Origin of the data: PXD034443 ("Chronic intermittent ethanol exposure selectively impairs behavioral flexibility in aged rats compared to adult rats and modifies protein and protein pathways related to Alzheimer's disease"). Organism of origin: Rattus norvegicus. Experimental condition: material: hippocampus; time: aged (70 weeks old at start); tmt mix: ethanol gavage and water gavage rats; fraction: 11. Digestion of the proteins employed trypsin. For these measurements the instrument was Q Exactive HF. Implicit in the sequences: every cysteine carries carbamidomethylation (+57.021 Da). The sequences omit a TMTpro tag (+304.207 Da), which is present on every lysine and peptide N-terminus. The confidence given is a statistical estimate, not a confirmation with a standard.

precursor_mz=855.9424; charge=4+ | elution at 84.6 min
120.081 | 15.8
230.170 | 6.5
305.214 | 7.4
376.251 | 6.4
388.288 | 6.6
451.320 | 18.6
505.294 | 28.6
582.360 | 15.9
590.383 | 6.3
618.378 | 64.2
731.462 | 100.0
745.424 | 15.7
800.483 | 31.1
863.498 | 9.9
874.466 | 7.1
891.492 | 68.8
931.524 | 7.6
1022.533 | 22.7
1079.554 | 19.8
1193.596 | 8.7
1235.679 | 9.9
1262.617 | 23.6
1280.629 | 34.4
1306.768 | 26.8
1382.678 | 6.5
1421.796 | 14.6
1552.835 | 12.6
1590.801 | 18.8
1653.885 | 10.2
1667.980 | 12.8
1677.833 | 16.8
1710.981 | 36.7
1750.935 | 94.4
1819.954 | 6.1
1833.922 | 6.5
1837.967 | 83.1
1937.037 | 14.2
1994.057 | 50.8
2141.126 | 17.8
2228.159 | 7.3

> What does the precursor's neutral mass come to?
The calculation (m/z − 1.00728) × 4 returns 3419.740 Da.

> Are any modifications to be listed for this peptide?
No modification to report.

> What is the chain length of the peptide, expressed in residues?
Its length is 22 residues.

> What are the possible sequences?
* AEILCMGNSFGVSPTMDKEYMK | 99%

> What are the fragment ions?
120.081 → immonium F
305.214 → cleaved tag
376.251 → b_1
451.320 → y_1
505.294 → b_2
582.360 → y_2
590.383 → a_3
618.378 → b_3
731.462 → b_4
745.424 → y_3
863.498 → a_5
874.466 → y_4
891.492 → b_5
1022.533 → b_6
1079.554 → b_7
1193.596 → b_8
1262.617 → b_9-H2O
1280.629 → b_9
1306.768 → y_5
1421.796 → y_6
1552.835 → y_7
1653.885 → y_8
1750.935 → y_9
1819.954 → y_10-H2O
1837.967 → y_10
1937.037 → y_11
1994.057 → y_12
2141.126 → y_13
2228.159 → y_14

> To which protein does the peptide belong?
Rap guanine nucleotide exchange factor 2 (Rapgef2, F1M386), residues 190 to 211.